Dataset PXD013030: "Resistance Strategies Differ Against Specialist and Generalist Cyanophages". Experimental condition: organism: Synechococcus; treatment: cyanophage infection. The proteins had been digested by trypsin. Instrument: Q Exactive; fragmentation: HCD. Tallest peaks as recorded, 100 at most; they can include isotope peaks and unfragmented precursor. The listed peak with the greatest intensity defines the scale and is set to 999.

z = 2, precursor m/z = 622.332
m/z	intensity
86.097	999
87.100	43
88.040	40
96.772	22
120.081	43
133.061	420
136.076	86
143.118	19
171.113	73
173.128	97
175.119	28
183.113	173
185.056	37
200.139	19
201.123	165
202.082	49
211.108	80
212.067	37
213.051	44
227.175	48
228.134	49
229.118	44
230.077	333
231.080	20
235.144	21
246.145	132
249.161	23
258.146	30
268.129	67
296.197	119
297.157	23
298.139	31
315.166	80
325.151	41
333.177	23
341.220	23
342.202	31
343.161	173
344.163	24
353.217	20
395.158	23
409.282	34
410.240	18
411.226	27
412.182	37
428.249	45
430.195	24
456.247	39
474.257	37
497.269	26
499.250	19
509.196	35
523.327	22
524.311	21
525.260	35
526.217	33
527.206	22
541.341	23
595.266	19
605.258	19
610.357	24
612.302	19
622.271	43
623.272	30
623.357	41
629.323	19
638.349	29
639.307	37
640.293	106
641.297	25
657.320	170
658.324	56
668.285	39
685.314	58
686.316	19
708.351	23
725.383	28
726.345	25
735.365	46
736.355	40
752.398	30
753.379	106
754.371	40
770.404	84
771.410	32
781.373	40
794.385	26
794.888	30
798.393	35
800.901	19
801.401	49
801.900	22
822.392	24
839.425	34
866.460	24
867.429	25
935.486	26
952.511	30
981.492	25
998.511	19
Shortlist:
1. DNLSNLLLS[+27.9949]LGG [80%]
Peaks accounted for:
- 133.061: y2
- 246.145: y3
- 474.257: y5
- 230.077: b2
- 343.161: b3
- 430.195: b4
- 657.320: b6
- 770.404: b7
- 998.511: b9
- 228.134: y3-H2O
- 456.247: y5-H2O
- 212.067: b2-H2O
- 213.051: b2-NH3
- 325.151: b3-H2O
- 412.182: b4-H2O
- 527.206: b5-NH3
- 639.307: b6-H2O
- 640.293: b6-NH3
- 752.398: b7-H2O
- 753.379: b7-NH3
- 866.460: b8-NH3
- 981.492: b9-NH3
- 88.040: a1
- 202.082: a2
- 315.166: a3
- 629.323: a6
- 143.118: int LG-CO
- 171.113: int LG
- 173.128: int LS-CO
- 183.113: int LS-H2O
- 201.123: int LS
- 211.108: int LS[+27.9949]-H2O
- 227.175: int LL
- 229.118: int LS[+27.9949]
- 341.220: int NLL
- 342.202: int LLS[+27.9949]
- 428.249: int LSNL
- 86.097: L/I immonium
- 87.100: L/I immonium isotope
- 231.080: b2 isotope
- 344.163: b3 isotope
- 641.297: b6-NH3 isotope
- 658.324: b6 isotope
- 771.410: b7 isotope